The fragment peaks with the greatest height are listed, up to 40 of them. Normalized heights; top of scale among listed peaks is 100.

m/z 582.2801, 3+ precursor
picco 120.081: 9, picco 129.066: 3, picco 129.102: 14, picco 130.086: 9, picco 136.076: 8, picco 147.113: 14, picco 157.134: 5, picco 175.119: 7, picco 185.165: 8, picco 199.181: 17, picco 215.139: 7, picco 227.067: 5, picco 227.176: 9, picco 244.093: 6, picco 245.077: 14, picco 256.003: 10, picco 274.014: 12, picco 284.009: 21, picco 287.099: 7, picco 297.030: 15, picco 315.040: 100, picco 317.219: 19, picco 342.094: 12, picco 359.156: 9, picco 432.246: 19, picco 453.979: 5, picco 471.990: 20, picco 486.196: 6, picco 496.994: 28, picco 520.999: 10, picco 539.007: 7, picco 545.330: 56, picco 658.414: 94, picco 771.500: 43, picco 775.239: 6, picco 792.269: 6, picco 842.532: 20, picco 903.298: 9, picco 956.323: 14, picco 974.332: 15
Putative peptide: EDDEGGGDQAIILDGIK
Estimated probability: 99%
Elemental formula: C72H117N19O31; Precursor error: +1.2 ppm; Source protein: Exosome complex component RRP45 (EXOSC9, Q06265); Residues: 356-372; Order taken from the database: E1-D2, D3-D8, G15-I16
Annotated peaks:
  129.102 y1-H2O
  130.086 y1-NH3
  147.113 y1
  199.181 internal II-CO
  227.067 b2-H2O
  227.176 internal II
  244.093 internal DQ
  245.077 b2
  287.099 internal GGGD
  317.219 y3
  342.094 b3-H2O
  432.246 y4
  545.330 y5
  658.414 y6
  771.500 y7
  775.239 b8
  842.532 y8
  903.298 b9
  956.323 b10-H2O
  974.332 b10

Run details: Sample: Homo sapiens. Enzymatic digestion was performed using trypsin. The technique used to fragment the peptides was HCD.